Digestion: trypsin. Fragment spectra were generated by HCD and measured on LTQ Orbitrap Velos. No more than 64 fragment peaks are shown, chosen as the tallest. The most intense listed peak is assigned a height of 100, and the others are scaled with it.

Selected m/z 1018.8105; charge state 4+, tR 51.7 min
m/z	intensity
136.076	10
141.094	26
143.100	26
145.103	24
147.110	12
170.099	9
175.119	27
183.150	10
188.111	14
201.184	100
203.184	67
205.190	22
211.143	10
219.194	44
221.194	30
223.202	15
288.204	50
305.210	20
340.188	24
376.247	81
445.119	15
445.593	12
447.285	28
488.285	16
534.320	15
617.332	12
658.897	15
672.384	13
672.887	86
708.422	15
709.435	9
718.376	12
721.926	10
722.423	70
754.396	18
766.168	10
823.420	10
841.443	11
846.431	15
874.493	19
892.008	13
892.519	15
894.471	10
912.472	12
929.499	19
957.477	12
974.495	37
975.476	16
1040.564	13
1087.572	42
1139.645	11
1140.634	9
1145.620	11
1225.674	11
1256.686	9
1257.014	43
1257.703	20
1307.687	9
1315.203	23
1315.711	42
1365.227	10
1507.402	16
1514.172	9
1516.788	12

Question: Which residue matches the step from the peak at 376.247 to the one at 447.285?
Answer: A gap of 71.038 fits alanine (A), residue mass 71.037.

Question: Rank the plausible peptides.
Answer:
1) [iTRAQ8plex]-AASGYSAK[iTRAQ8plex]VPLEVQEADEVK[iTRAQ8plex]LQQTEAELR: 99%

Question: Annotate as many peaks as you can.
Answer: 672.89 (b8^2), 376.25 (b1), 722.42 (b9^2), 288.20 (y2), 1087.57 (y9), 1315.71 (y20^2 M+1), 974.50 (y8), 447.29 (b2), 175.12 (y1), 340.19 (PLE internal), 1315.20 (y20^2), 305.21 (cleaved tag), 874.49 (y12^2), 754.40 (b5), 488.29 (y4), 892.52 (b12^2 M+1), 846.43 (y7), 534.32 (b3), 892.01 (b12^2), 718.38 (y6), 957.48 (y8-NH3), 617.33 (y5), 912.47 (b7), 1145.62 (y17^2), 841.44 (b6), 894.47 (b7-H2O), 136.08 (Imm-Y), 823.42 (b6-H2O), 211.14 (PL internal), 183.15 (PL-CO internal)